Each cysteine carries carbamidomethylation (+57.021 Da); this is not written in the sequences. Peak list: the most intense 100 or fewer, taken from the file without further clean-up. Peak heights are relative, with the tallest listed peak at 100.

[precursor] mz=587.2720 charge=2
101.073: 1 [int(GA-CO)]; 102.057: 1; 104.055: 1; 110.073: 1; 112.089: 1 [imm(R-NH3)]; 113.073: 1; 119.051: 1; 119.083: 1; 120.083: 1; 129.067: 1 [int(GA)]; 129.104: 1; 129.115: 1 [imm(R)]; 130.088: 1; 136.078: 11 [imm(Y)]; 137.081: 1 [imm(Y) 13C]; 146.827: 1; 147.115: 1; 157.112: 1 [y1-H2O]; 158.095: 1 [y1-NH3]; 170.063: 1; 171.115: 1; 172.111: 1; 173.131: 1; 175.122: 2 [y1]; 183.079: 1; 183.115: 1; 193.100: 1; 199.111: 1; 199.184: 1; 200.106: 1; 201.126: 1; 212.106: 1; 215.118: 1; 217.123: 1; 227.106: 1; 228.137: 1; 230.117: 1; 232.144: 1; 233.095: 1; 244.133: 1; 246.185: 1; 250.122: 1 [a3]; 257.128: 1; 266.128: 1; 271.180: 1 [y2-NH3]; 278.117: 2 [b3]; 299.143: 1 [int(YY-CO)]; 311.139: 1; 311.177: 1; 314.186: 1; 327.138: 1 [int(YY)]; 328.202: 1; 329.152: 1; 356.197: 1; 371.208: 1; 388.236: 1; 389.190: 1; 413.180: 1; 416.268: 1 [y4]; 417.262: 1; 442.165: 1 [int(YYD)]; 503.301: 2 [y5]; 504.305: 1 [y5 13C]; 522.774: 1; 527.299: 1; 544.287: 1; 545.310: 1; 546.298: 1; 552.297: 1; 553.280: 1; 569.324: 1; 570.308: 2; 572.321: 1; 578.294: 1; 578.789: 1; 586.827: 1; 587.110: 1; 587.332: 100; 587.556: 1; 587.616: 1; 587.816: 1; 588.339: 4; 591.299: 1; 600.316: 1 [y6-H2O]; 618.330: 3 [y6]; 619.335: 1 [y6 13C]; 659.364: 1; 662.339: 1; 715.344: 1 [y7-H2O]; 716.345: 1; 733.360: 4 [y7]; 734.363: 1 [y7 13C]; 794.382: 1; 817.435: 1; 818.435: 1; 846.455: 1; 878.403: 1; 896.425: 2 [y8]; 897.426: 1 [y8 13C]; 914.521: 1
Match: GGYYDN(deam)SGALR - secure
Modified residues: deamidation on N6; Calculated mass: 1172.5098 Da; Intensity explained: 21%; Bonds covered: 6 of 10; Protein's organism: Brochothrix thermosphacta; Order not shown by the fragments: G1-Y3, G8-L10

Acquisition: Experimental condition: material: bacterial cells; medium: meat simulation medium; time: exponential growth phase. The protease here was trypsin. Recorded with HCD fragmentation (instrument: Q Exactive HF-X).